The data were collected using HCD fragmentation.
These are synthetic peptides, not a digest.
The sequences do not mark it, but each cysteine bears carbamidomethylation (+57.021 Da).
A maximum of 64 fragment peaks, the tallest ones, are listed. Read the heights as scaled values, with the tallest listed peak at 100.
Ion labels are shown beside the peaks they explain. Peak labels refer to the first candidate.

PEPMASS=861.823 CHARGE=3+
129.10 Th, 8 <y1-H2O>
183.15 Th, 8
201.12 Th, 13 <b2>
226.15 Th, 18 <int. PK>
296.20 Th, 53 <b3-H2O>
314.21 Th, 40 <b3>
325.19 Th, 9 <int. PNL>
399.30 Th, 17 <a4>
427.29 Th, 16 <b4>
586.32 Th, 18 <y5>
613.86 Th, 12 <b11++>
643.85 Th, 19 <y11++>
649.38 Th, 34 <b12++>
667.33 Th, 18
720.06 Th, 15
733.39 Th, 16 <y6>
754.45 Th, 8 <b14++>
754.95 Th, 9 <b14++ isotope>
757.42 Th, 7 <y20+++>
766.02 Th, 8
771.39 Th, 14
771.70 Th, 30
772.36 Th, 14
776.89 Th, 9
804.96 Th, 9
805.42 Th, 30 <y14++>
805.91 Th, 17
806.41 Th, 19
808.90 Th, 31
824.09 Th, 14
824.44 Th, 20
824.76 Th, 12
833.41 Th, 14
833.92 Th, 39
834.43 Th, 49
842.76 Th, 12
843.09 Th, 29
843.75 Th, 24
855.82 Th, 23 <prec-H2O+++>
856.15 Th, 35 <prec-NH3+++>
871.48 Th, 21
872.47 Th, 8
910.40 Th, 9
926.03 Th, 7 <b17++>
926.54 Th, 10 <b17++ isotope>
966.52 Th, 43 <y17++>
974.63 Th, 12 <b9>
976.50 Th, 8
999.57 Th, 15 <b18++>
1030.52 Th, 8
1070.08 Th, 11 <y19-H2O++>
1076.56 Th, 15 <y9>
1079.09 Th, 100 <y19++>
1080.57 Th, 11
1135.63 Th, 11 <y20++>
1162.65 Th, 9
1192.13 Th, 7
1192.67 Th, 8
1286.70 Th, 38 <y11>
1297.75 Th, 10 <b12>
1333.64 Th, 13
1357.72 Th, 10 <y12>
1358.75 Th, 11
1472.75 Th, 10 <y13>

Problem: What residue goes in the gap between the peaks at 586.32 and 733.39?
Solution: The separation is 147.07, consistent with phenylalanine (F) at residue mass 147.07.

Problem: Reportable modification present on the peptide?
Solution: No modification to report.

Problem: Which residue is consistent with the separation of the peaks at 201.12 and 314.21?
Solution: The two peaks differ by 113.09; this matches leucine or isoleucine (L/I), residue mass 113.08.

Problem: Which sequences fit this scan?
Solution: ISLLPKPPKHDAPLTIEFPNLDK
Conf.: 0.99